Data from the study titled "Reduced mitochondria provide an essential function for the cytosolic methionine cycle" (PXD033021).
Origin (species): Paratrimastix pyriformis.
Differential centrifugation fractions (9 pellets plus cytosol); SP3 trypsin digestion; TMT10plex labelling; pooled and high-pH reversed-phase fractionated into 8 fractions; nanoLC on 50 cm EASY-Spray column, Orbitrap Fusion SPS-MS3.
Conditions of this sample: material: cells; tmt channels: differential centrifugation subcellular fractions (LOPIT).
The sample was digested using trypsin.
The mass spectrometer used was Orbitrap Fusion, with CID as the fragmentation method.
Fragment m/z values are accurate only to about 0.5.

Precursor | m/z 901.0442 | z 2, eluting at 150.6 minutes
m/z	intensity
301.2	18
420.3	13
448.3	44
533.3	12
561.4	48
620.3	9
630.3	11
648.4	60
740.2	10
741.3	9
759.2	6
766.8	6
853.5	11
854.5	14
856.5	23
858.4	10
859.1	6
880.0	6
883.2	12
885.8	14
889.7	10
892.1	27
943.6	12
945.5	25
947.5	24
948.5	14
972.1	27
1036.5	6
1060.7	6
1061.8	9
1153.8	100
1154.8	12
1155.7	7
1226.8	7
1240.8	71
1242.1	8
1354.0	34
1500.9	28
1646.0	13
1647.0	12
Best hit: (tmt)-AFLSPLSPLALSSLR 0.99
Modified residues: a TMT 6/10/11-plex tag on the N-terminus
Intensity explained: 71%
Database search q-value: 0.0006
Protein: HECT E3 ubiquitin ligase (PAPYR_11101, A0ABQ8U8Q8)
Organism: Paratrimastix pyriformis
Precursor neutral mass: 1800.074 Da
Peptide ends: one end was not made by the enzyme
Order not fixed by the main ion series: P5-L6, P8-L9, L11-R15
Labelled peaks:
301.2	18	b1
420.3	13	a2
448.3	44	b2
533.3	12	a3
561.4	48	b3
620.3	9	unknown
630.3	11	b4-H2O
648.4	60	b4
740.2	10	unknown
741.3	9	unknown
759.2	6	unknown
766.8	6	unknown
853.5	11	unknown
854.5	14	unknown
856.5	23	y8
858.4	10	b6
859.1	6	unknown
880.0	6	unknown
883.2	12	unknown
885.8	14	unknown
889.7	10	unknown
892.1	27	parent-H2O^2
943.6	12	y9
945.5	25	b7
947.5	24	unknown
948.5	14	unknown
972.1	27	unknown
1036.5	6	unknown
1060.7	6	unknown
1061.8	9	unknown
1153.8	100	y11
1154.8	12	y11 13C
1155.7	7	b9
1226.8	7	b10
1240.8	71	y12
1242.1	8	unknown
1354.0	34	y13
1500.9	28	y14
1646.0	13	unknown
1647.0	12	unknown